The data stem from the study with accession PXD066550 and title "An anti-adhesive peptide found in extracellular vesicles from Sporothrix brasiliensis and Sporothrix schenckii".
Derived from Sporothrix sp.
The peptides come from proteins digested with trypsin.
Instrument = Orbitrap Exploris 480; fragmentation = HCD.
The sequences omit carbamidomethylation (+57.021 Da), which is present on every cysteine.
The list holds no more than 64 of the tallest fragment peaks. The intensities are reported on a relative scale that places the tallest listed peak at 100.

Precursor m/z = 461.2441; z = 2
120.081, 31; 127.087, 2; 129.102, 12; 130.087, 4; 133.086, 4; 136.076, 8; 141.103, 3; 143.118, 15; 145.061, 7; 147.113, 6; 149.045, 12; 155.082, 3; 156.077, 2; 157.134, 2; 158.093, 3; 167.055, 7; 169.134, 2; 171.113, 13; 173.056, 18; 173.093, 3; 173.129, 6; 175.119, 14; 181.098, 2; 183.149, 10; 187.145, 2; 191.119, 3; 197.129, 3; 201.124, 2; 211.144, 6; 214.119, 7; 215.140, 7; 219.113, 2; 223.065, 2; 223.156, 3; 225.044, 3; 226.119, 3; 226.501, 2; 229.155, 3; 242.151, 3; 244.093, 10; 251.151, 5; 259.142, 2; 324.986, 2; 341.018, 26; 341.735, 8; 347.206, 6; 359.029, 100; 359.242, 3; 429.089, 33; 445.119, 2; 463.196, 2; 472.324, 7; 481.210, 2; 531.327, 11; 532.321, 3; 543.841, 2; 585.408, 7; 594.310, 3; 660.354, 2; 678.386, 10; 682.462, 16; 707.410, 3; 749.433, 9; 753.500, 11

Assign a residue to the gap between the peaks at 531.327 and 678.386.
With a residue mass of 147.068, phenylalanine (F) matches the gap of 147.059.

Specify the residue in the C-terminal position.
Arginine, i.e. R.

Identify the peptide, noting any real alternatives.
  [+43.0058]-EAFAIATR (confidence 0.90)

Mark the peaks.
- y1, 175.12
- y3, 347.21
- y5, 531.33
- y6, 678.39
- y7, 749.43
- b1, 173.06
- b2, 244.09
- y1-NH3, 158.09
- y2-NH3, 259.14
- a1, 145.06
- immonium F, 120.08

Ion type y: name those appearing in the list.
y1, y3, y5, y6 and y7.

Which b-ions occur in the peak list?
b1 and b2.